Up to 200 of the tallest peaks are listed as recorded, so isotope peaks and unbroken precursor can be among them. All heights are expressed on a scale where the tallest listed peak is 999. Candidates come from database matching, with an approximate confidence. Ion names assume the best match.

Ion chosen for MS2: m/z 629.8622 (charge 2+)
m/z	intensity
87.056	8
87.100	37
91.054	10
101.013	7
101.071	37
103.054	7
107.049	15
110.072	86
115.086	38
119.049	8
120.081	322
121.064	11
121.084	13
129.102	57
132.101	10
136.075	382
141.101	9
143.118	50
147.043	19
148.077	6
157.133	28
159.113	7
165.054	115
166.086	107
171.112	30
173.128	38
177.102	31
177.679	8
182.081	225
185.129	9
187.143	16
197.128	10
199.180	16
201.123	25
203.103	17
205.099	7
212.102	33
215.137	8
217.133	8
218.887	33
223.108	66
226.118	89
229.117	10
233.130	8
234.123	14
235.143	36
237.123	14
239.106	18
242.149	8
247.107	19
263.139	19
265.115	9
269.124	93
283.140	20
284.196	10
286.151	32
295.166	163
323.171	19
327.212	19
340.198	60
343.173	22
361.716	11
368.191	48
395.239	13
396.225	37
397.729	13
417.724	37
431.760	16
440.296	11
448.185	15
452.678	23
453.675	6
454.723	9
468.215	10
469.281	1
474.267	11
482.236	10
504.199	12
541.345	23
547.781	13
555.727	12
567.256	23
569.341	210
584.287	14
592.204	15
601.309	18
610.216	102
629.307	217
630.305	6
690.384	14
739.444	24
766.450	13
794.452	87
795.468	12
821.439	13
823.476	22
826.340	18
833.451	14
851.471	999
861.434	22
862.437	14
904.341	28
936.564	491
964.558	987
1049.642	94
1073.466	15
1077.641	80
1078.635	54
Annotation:
101.071 → immonium Q
136.075 → immonium Y
143.118 → a2
171.112 → b2
182.081 → y1
226.118 → PQ internal
283.140 → PQG internal
284.196 → GLL internal
295.166 → y2
327.212 → b3
396.225 → PQGL internal
397.729 → b7^2
417.724 → b8-NH3^2
440.296 → b4
474.267 → b9-NH3^2
541.345 → a5
569.341 → b5
690.384 → y6
794.452 → b7
823.476 → a8
851.471 → b8
936.564 → a9
964.558 → b9
1049.642 → a10
1077.641 → b10
What it could be:
* AVRLEPQGLLY	0.99
Modified residues: none
Monoisotopic mass: 1257.7081 Da
Bonds covered: 8 of 10
Protein: Rho GTPase-activating protein SYDE1 (SYDE1, Q6ZW31)
Taxon: Homo sapiens
Neutral mass: 1257.710 Da

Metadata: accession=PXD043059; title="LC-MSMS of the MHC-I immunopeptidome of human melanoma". The sample derives from Homo sapiens. Sample conditions: extract: MHC class I immunoprecipitated peptides. Digestion protocol: none (no protease). MS used: orbitrap.